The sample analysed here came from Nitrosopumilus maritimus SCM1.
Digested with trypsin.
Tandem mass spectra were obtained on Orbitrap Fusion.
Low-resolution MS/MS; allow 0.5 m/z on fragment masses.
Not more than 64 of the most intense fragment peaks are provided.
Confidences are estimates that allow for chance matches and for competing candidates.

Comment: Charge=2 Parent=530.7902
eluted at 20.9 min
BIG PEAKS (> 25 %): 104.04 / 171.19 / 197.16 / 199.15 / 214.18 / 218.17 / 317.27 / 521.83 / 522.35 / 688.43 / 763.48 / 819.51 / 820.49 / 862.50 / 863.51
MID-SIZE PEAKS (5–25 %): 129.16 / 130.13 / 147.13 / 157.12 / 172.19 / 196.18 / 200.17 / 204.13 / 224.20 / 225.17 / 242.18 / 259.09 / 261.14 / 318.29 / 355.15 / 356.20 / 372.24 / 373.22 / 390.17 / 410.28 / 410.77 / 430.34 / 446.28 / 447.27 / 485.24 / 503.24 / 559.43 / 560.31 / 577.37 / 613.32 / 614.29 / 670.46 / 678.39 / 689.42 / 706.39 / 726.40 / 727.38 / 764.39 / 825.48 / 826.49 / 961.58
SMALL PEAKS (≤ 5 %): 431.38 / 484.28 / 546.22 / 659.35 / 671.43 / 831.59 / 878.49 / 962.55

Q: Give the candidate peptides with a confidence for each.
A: VVVGEMELGK
Certainty: high

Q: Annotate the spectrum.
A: [(147.13, "y1"), (204.13, "y2"), (317.27, "y3"), (446.28, "y4"), (577.37, "y5"), (706.39, "y6"), (763.48, "y7"), (862.50, "y8"), (961.58, "y9"), (199.15, "b2"), (355.15, "b4"), (484.28, "b5"), (129.16, "y1-18"), (559.43, "y5-18"), (726.40, "b7-18"), (171.19, "a2"), (521.83, "precursor-18^2"), (104.04, "immonium M"), (727.38, "b7-18 iso1"), (764.39, "y7 iso1"), (863.51, "y8 iso1"), (962.55, "y9 iso1")]